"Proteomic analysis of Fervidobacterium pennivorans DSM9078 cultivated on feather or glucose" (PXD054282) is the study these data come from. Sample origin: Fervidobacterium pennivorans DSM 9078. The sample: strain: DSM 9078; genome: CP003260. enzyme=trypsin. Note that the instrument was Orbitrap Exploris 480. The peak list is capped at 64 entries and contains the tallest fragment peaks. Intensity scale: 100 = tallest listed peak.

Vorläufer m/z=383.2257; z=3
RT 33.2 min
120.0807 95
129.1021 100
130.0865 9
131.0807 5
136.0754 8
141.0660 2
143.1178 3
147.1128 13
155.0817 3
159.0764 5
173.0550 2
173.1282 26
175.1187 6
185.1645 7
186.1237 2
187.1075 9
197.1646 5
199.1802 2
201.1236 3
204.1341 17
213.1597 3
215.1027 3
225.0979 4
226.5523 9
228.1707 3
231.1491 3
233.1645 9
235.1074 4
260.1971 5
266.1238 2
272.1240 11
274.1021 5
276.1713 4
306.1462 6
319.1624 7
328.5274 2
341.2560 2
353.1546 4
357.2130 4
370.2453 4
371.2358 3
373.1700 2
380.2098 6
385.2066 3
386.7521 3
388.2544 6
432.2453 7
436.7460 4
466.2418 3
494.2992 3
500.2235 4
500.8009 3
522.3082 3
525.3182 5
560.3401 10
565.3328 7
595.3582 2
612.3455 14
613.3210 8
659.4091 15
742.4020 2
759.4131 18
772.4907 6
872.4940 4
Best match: FKIFSHQLK, probability 99%
Elemental formula: C56H86N14O12
Calculated monoisotopic mass: 1146.6550 Da
Explained intensity: 55%
Bond coverage: 8 of 8
Protein match: Galactokinase (Ferpe_0844, H9UBR7)
Position in protein: 47-55
Species: Fervidobacterium pennivorans
Measured neutral mass: 1146.655 Da
Explained peaks: 129.1021 [y1-H2O]; 120.0807 [imm. F]; 759.4131 [y6]; 612.3455 [y5]; 147.1128 [y1]; 130.0865 [y1-NH3]; 380.2098 [y6²⁺]; 388.2544 [y3]; 525.3182 [y4]; 260.1971 [y2]; 872.4940 [y7]; 500.2235 [internal-FSHQ]; 353.1546 [internal-SHQ]; 370.2453 [y3-H2O]; 276.1713 [b2]; 436.7460 [y7²⁺]; 466.2418 [internal-SHQL]; 500.8009 [y8²⁺]; 186.1237 [b3-H2O²⁺]; 742.4020 [b6-H2O]
Further peaks fit a co-eluting peptide: TGDVIVKIDGK (3+), giving 159.0764 [b2]; 204.1341 [y2]; 274.1021 [b3]; 319.1624 [y3]; 373.1700 [b4]; 432.2453 [y4]; 560.3401 [y5]; 659.4091 [y6]; 772.4907 [y7]